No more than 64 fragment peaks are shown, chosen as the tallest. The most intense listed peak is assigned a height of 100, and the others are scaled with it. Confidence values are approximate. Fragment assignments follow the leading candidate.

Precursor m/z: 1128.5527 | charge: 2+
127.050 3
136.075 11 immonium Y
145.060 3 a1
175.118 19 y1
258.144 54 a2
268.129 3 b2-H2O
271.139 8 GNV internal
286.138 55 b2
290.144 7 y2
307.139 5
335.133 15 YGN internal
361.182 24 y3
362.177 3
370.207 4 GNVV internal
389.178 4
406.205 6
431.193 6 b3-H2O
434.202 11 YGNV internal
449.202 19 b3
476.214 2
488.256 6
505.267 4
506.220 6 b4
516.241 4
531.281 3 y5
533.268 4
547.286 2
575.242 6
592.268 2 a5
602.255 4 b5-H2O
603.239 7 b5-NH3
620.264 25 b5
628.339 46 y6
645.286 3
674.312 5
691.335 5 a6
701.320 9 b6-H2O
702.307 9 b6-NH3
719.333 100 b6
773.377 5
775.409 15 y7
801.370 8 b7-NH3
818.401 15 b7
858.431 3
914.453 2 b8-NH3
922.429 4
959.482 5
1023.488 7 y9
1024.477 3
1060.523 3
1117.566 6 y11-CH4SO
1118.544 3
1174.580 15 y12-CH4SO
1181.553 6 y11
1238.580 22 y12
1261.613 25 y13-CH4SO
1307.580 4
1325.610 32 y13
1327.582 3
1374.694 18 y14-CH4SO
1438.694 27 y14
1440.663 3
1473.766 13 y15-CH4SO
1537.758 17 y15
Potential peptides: {"D(cam)LYGNVVLSGGTTM(ox)FPGIADR": "tentative, 55%", "(cam)-DLYGNVVLSGGTTM(ox)FPGIADR": "doubtful, 15%"}
Precursor neutral mass: 2255.091 Da

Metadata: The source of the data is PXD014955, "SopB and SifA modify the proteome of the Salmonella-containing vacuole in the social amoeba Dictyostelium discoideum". Species listed for the study: Dictyostelium discoideum and Salmonella enterica subsp. enterica serovar Typhimurium str. 14028S. The sample: fraction: gel slice 6. Proteins were proteolysed with trypsin. For these measurements the instrument was Q Exactive and fragmentation was done by HCD.